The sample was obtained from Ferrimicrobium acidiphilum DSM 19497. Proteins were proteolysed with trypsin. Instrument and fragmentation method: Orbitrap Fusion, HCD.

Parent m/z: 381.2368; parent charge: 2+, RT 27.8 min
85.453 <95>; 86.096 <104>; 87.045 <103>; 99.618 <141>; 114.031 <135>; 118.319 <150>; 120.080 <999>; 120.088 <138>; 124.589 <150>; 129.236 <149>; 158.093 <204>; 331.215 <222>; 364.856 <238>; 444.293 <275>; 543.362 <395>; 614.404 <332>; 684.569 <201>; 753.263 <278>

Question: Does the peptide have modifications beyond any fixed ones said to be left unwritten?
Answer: None to report.

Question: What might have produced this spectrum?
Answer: FAVIGVR
Conf.: 0.99

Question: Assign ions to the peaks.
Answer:
ion	m/z
y3 +GVR	331.22
y4 +I	444.29
y5 +V	543.36
y6 +A	614.40
y1-17	158.09
immonium L/I	86.10
immonium F	120.08

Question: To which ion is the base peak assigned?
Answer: It is immonium F at m/z 120.080: the immonium ion of phenylalanine.

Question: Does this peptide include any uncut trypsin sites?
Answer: Zero missed sites.